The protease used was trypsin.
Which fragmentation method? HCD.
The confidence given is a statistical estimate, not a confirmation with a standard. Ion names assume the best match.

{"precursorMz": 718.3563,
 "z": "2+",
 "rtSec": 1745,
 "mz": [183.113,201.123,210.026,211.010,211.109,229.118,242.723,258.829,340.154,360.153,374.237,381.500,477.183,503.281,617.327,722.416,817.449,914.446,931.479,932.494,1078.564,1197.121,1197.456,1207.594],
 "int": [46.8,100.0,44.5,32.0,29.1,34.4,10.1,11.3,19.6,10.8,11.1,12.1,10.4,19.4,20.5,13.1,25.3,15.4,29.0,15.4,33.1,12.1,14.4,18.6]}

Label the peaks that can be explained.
{"374.237": "y(3) +NIK", "503.281": "y(4) +E", "617.327": "y(5) +N", "817.449": "y(7) +SL", "931.479": "y(8) +N", "1078.564": "y(9) +F", "1207.594": "y(10) +E", "229.118": "b(2) +EV", "914.446": "y(8)-NH3", "211.109": "b(2)-H2O", "340.154": "b(3)-H2O", "201.123": "a(2)"}

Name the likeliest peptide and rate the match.
1) EVEFNSLNENIK (prob. 99%)

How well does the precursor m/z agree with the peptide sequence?
That is an error of -0.7 ppm, since the calculated m/z is 718.3568.